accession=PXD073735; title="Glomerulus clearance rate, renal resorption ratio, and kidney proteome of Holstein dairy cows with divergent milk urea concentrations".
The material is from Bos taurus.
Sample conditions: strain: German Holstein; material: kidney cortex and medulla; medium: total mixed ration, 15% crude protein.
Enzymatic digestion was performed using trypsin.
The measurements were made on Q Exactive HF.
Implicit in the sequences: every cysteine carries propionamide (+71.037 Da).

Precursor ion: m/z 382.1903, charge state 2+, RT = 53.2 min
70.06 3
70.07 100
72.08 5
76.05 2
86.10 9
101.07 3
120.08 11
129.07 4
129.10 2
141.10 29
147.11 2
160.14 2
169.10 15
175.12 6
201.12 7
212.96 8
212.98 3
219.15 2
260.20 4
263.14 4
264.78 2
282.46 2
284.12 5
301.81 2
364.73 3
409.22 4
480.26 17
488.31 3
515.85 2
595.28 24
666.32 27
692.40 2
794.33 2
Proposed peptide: PADASFR, very high
Chemical formula: C33H50N10O11
Monoisotopic mass: 762.3661 Da
Error: -0.0 ppm
Share of listed intensity explained: 75%
Cleavages seen: 5 of 6
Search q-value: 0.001
Protein match: Protein amnionless (AMN, F1MQD9)
Protein positions: 145-151
Precursor neutral mass: 762.366 Da
Order not fixed by the main ion series: S5-F6
Explained peaks: {"70.07": "imm P", "120.08": "imm F", "141.10": "a2", "169.10": "b2", "175.12": "y1", "284.12": "b3", "409.22": "y3", "480.26": "y4", "595.28": "y5", "666.32": "y6"}